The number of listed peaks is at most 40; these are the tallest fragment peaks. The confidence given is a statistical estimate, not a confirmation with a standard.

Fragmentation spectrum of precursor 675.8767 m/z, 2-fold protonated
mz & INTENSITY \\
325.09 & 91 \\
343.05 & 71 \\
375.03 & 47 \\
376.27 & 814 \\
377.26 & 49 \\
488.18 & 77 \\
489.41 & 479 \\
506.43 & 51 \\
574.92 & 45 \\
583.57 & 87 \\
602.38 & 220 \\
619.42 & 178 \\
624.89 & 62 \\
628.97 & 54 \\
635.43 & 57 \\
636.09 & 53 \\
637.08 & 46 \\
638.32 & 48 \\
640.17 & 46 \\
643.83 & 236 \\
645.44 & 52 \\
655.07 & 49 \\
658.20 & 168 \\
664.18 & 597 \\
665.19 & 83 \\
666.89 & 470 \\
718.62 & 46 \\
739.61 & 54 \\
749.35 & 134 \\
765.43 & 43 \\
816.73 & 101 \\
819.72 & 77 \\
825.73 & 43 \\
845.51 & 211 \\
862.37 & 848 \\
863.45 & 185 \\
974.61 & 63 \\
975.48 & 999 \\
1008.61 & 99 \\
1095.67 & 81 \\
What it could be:
1) (ac)-AAASYDQLLK(tmt) | 0.99
Elemental formula: C58[13C]4H100N13[15N]O19
Intensity explained: 70%
Bond coverage: 7 of 9
Protein: Adenomatous polyposis coli protein (APC, P25054)
Location: 2-11
Neutral mass: 1349.739 Da
Order not shown by the fragments: D6-Q7
Marked peaks: 376.27 y1 +K(tmt), 489.41 y2 +L, 602.38 y3 +L, 845.51 y5 +DQ, 1008.61 y6 +Y, 1095.67 y7 +S, 619.42 y9 2+ +AA, 343.05 b4, 749.35 b7 +YDQ, 862.37 b8 +L, 975.48 b9 +L, 574.92 y8-H2O 2+, 325.09 b4-H2O, 488.18 b5-H2O, 666.89 parent-H2O 2+, 377.26 y1 isotope, 863.45 b8 isotope

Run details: The sample is from Homo sapiens. Conditions of this sample: fraction: 17. Peptides were generated by digestion with trypsin. Acquired on Orbitrap Fusion Lumos with CID. Low-resolution MS/MS; allow 0.5 m/z on fragment masses.